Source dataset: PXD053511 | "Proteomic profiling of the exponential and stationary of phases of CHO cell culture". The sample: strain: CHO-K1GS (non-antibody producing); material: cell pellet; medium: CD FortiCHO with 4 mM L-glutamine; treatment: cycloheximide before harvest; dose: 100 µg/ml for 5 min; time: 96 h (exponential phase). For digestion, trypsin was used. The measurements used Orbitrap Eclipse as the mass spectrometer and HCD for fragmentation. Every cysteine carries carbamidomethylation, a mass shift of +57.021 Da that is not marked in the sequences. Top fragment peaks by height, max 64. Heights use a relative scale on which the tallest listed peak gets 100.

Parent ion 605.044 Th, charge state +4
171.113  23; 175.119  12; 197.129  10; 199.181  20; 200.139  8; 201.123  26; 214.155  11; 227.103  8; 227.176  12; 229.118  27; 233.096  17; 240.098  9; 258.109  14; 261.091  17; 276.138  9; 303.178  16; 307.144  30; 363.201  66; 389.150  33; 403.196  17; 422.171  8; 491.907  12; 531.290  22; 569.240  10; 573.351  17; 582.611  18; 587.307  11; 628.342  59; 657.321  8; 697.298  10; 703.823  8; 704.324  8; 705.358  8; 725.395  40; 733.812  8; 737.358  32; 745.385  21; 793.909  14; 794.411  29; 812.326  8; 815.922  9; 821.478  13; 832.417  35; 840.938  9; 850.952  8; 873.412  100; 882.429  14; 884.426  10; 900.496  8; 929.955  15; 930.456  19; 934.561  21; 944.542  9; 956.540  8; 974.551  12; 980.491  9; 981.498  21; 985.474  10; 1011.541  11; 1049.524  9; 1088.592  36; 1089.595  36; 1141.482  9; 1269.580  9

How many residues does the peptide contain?
20 amino acid residues.

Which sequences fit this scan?
AVMEQIPEIHKESLDQFDCK
P(correct): 0.99

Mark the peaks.
| m/z | ion |
|---|---|
| 171.113 | b2 |
| 307.144 | y2 |
| 389.150 | MEQ internal |
| 422.171 | y3 |
| 569.240 | y4 |
| 582.611 | y14+++ |
| 697.298 | y5 |
| 703.823 | y11++ |
| 704.324 | y11++ isotope |
| 794.411 | b14-H2O++ |
| 812.326 | y6 |
| 873.412 | y14++ |
| 929.955 | y15++ |
| 930.456 | y15++ isotope |
| 985.474 | y16-NH3++ |
| 1141.482 | y9 |
| 1269.580 | y10 |

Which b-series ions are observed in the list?
b2.